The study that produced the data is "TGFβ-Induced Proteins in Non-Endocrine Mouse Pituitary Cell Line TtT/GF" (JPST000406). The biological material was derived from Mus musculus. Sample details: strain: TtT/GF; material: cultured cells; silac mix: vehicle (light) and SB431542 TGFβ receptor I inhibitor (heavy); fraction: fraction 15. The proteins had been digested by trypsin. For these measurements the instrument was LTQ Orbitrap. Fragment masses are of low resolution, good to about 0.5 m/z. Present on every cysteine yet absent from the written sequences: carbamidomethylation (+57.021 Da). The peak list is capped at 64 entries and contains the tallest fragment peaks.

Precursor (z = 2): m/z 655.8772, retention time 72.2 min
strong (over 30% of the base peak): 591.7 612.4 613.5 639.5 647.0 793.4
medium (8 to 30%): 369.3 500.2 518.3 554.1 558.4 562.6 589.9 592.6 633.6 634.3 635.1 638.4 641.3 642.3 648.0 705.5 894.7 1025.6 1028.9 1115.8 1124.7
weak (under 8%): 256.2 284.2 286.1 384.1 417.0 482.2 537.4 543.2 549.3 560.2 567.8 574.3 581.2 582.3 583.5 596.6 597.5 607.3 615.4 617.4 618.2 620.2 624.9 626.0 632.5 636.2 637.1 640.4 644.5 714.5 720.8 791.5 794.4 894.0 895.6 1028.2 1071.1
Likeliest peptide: SVVMTPVPLFSK[Label:13C(6)] - 0.99
Modifications: a heavy SILAC label on K12
Elemental formula: C55[13C]6H101N13O16S
Monoisotopic mass: 1309.7411 Da
Mass error: -1.0 ppm
Cleavages seen: 7 of 11
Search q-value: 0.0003
Source protein: Cyclin-G-associated kinase (Gak, Q99KY4)
Protein positions: 577-588
Taxon: Mus musculus
Precursor neutral mass: 1309.740 Da
Order not shown by the fragments: P8-K12
What each peak is:
m/z 793.4: y7
m/z 894.7: y8
m/z 1025.6: y9
m/z 1124.7: y10
m/z 612.4: y11 2+
m/z 286.1: b3
m/z 518.3: b5
m/z 615.4: b6
m/z 714.5: b7
m/z 369.3: y3-H2O
m/z 482.2: y4-H2O
m/z 554.1: y10-H2O 2+
m/z 500.2: b5-H2O or y4
m/z 647.0: prec-H2O 2+
m/z 794.4: y7 isotope
m/z 895.6: y8 isotope